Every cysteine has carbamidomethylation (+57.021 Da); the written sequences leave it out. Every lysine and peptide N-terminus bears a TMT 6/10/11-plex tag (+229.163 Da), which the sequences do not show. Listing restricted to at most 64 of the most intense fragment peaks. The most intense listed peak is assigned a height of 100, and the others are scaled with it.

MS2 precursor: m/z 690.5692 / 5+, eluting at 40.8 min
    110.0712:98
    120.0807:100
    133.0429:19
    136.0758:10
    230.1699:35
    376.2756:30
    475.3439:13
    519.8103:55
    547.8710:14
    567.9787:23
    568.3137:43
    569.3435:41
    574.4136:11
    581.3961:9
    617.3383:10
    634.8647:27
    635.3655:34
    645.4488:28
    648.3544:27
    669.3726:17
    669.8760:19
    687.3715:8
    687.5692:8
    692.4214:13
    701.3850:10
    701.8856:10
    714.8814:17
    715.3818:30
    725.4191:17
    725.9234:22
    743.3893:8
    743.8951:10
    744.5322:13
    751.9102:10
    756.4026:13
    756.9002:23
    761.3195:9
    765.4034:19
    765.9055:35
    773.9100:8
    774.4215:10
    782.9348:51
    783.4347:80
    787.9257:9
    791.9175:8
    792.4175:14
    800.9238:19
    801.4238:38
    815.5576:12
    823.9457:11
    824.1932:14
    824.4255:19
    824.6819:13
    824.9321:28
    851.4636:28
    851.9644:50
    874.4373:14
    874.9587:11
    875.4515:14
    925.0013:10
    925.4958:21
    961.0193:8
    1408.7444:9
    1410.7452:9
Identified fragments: 376.2756 y1 | 547.8710 y5^2 | 725.4191 y8^2 | 782.9348 y9^2 | 851.4636 y10^2 | 567.9787 y10^3 | 925.0013 y11^2 | 519.8103 b7^2 | 569.3435 b8^2 | 634.8647 b9^2 | 714.8814 b10^2 | 765.4034 b11^2 | 800.9238 b12^2 | 774.4215 y9-NH3^2 | 581.3961 b3-NH3 | 1410.7452 b10-H2O | 756.4026 b11-H2O^2 | 791.9175 b12-H2O^2 | 110.0712 imm H | 120.0807 imm F | 133.0429 imm C(cam) | 230.1699 tag ion | 568.3137 y10^3 iso1 | 635.3655 b9^2 iso1 | 725.9234 y8^2 iso1 | 756.9002 b11-H2O^2 iso1 | 765.9055 b11^2 iso1 | 783.4347 y9^2 iso1 | 792.4175 b12-H2O^2 iso1 | 851.9644 y10^2 iso1 | 925.4958 y11^2 iso1
Assignment: LVRPEVDVMCTAFHDN(-nh3)EETFLKK
Conf.: likely

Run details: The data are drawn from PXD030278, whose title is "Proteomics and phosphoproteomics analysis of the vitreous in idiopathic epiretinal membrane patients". organism=Homo sapiens. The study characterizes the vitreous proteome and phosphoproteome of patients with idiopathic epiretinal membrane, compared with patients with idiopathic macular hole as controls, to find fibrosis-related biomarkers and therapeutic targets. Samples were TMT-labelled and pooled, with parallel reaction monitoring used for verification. Sample details: material: vitreous humor. The peptides result from digestion with trypsin. Spectra were acquired by HCD fragmentation; the instrument was Orbitrap Exploris 480.